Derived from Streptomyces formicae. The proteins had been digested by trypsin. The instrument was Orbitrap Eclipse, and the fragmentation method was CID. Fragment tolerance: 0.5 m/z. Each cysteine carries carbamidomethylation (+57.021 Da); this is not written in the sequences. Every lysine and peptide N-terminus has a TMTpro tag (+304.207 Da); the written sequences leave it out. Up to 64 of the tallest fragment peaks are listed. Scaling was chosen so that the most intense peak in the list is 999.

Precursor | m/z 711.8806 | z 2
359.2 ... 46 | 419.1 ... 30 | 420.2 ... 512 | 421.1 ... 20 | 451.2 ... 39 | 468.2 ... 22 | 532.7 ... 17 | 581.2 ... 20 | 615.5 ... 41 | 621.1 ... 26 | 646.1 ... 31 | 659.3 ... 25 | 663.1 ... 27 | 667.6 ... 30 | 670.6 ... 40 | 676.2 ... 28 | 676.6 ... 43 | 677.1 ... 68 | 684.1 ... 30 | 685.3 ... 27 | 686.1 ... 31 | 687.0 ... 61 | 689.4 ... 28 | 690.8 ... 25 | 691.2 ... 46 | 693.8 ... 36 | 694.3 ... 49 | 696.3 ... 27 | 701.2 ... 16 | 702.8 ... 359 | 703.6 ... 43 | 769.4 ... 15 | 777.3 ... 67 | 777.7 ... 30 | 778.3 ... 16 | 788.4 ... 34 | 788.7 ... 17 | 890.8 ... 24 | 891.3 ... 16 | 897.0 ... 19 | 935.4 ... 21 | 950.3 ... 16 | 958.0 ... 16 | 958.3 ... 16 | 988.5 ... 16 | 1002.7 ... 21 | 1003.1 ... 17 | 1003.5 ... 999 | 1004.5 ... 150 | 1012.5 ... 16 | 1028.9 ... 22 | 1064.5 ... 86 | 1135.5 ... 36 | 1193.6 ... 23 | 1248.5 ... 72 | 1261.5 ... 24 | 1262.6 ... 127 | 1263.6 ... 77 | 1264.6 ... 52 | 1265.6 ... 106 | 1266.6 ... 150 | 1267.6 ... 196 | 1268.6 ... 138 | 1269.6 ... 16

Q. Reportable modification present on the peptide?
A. The answer is no.

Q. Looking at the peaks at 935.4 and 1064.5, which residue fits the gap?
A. Difference 129.1, in line with glutamate (E) (residue mass 129.0).

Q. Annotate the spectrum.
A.
359.2	y3+
777.3	y7+
1003.5	y9+
420.2	b1+
788.4	b5+
935.4	b6+
1064.5	b7+
1135.5	b8+
1248.5	b9+
702.8	precursor-H2O++
421.1	b1+ M+1
1004.5	y9+ M+1

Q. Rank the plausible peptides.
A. DPEAAFEALR [near certain, 99%]

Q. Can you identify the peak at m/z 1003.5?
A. At m/z 1003.5 the ion is y9+, which denotes the last 9 residues (PEAAFEALR), charge 1+.

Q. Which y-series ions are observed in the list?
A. y3, y7 and y9.